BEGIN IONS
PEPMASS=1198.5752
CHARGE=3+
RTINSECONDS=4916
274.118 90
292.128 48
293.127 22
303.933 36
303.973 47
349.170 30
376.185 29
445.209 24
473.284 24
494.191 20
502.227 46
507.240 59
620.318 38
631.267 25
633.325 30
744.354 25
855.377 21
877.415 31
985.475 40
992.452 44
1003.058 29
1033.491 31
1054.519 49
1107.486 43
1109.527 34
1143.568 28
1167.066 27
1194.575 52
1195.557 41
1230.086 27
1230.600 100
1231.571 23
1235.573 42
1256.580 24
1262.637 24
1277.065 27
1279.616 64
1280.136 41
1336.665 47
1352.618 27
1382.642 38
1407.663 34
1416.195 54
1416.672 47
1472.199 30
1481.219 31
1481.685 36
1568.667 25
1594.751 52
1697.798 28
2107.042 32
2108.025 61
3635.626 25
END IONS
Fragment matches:
- y3, 349.170
- y5, 507.240
- y6, 620.318
- y8, 877.415
- y9, 992.452
- y10, 1107.486
- y11, 1235.573
- y12, 1382.642
- y14, 1697.798
- y18, 2108.025
- y18^2+, 1054.519
- y22^2+, 1230.600
- y23^2+, 1280.136
- y24^2+, 1336.665
- y25^2+, 1416.672
- y26^2+, 1481.219
- b3, 292.128
- b6, 633.325
- y25-18^2+, 1407.663
- y26-18^2+, 1472.199
- b3-18, 274.118
- b5-18, 502.227
- b7-18, 744.354
- internal FID, 376.185
Interpretation: GSFIDLEC(cam)IVAGSHPISIQ(deam)WFKDDQEISASDK
Reliability: 65%
Next best: GSFIDLEC(cam)IVAGSHPISIQWFKDDQEISASDK selected as M+1, 20%; something else, 15%
Deamidation and a 13C precursor both add about 1 Da.
Protein match: Titin (Ttn, A2ASS6) | Protein positions: 5577-5608 | Protein's organism: Mus musculus | Precursor neutral mass: 3592.704 Da

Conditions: The biological source of the sample is Mus musculus. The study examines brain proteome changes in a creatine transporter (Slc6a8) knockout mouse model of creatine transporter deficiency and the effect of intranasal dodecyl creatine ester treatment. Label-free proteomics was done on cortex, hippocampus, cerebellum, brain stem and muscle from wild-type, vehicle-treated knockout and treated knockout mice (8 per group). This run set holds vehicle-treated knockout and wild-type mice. Digestion of the proteins employed trypsin. Setup: Q Exactive HF, HCD.